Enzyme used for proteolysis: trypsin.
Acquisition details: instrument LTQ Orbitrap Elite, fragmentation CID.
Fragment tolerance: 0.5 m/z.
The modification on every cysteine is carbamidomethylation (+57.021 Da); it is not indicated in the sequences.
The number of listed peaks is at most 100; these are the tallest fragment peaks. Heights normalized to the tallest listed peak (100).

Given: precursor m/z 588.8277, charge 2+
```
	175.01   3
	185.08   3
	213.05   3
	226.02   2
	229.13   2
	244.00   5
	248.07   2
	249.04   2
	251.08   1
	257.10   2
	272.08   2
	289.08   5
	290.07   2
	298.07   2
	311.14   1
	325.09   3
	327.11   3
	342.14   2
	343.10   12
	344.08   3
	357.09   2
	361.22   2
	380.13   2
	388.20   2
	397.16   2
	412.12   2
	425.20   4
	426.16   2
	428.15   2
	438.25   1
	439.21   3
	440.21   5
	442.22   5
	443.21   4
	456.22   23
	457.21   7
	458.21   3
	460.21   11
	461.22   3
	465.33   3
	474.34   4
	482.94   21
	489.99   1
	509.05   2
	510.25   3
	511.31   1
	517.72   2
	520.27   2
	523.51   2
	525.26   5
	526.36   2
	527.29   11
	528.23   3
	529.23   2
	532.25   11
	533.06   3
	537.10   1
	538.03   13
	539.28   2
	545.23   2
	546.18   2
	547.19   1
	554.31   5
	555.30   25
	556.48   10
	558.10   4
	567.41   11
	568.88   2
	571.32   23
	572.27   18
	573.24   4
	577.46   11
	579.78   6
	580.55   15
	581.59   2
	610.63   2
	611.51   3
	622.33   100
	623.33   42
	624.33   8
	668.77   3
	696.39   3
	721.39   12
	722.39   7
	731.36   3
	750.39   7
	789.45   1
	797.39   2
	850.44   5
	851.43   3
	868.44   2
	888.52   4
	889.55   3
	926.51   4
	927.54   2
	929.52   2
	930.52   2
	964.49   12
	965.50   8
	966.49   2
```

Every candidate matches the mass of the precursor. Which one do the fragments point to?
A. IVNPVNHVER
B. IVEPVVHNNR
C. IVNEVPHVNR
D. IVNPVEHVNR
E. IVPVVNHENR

C, that is, IVNEVPHVNR.

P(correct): 0.99
Fragment ions: y5 622.33, y5+i 623.33, b5 555.30, b4 456.22, y8^2 482.94, y6 721.39, y8 964.49, a5 527.29, y9^2 532.25, b5+i 556.48, y8+i 965.50, y6+i 722.39, b4+i 457.21, y4 525.26, y7 850.44, y2 289.08, b8 888.52, y1 175.01, a2 185.08, b3 327.11, y7+i 851.43, b4-NH3 439.21, b2 213.05, b8+i 889.55, y4+i 526.36